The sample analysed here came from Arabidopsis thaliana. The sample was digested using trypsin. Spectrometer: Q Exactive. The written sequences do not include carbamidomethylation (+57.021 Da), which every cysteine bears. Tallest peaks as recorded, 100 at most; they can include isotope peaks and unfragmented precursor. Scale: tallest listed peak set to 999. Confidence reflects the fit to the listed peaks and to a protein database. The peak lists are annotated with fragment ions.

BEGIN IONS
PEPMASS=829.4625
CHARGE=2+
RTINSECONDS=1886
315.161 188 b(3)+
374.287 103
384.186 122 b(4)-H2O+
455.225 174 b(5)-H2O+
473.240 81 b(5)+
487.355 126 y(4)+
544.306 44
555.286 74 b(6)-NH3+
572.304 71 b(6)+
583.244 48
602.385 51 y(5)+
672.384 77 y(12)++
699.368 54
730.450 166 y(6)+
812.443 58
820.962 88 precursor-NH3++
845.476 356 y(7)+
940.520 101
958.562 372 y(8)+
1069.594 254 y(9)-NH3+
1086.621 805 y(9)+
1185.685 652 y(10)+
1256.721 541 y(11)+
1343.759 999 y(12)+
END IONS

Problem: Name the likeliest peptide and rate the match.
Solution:
1. SNLSAVQIDQDLKVK - 0.99

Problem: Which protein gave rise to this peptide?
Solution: Magnesium-chelatase subunit ChlI-2, chloroplastic (CHLI2, Q5XF33), residues 329 to 343; it is shared, with other genes numbering 3.

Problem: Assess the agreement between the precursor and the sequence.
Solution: Calc. m/z 829.4596, error +3.5 ppm.